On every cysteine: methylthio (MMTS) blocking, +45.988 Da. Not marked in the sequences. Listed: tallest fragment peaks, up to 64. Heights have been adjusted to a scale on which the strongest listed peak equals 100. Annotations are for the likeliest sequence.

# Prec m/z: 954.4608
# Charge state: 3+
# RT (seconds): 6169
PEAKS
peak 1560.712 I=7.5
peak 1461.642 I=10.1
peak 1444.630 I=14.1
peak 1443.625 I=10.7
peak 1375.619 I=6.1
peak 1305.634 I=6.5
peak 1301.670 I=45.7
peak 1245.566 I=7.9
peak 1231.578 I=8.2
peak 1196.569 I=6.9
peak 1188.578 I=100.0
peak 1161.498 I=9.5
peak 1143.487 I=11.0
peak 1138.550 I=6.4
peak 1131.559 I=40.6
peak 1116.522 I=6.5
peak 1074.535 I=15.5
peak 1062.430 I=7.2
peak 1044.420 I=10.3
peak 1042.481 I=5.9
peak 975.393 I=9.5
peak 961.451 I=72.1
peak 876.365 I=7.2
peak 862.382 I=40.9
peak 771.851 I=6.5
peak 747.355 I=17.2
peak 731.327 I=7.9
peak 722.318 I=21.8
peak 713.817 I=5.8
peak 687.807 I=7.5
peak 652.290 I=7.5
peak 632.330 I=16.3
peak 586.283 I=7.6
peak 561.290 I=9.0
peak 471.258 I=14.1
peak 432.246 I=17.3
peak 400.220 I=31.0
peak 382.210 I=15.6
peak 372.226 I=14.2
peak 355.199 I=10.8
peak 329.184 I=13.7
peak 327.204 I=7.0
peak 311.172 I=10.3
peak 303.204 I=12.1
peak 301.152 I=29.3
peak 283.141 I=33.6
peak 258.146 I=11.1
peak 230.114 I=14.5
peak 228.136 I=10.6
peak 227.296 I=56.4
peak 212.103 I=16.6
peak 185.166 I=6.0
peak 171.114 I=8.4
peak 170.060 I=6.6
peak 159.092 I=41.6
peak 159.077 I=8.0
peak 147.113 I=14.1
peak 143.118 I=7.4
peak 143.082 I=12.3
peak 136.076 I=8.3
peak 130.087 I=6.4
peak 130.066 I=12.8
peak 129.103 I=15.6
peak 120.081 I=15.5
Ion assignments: y1-H2O at 129.103; y1-NH3 at 130.087; b2 at 143.082; int. AV-CO at 143.118; y1 at 147.113; int. AS at 159.077; int. AV at 171.114; b3-H2O at 212.103; int. LGG at 228.136; b3 at 230.114; int. KE at 258.146; b4-H2O at 283.141; b4 at 301.152; y3 at 303.204; int. VLGG at 327.204; int. ASAV at 329.184; a5 at 372.226; b5-H2O at 382.210; b5 at 400.220; y4 at 432.246; b6 at 471.258; y5 at 561.290; b7 at 586.283; y6 at 632.330; b14(2+) at 687.807; b15-H2O(2+) at 722.318; b15(2+) at 731.327; y7 at 747.355; b16-H2O(2+) at 771.851; y8 at 862.382; y9 at 961.451; y10 at 1074.535; b12 at 1116.522; y11 at 1131.559; y22(2+) at 1138.550; y12 at 1188.578; y24(2+) at 1231.578; b13 at 1245.566; y13 at 1301.670; b15-H2O at 1443.625; b15-H2O isotope at 1444.630; b15 at 1461.642; b16 at 1560.712
Proposed peptide: AASAVADN[Deamidated]GTKEEESVLGGIVDDAEEGVK
P(correct): 85%
Runners-up: something unlisted (15%)
Modifications: deamidation on N8; Monoisotopic mass: 2860.3462 Da; Intensity explained: 75%; Backbone bonds with an ion: 22 of 28; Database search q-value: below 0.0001; Observed mass: 2860.361 Da; Residues whose order the peaks leave open: N8-E12, G27-V28

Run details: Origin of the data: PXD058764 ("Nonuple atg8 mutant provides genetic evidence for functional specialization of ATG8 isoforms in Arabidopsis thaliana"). The specimen is from Arabidopsis thaliana. The sample: strain: Col-0; material: seedlings, 7-day-old; extract: streptavidin pull-down of biotinylated proteins, on-bead trypsin digest. Proteolysis was carried out with trypsin. Which instrument and fragmentation? Orbitrap Exploris 480 and HCD.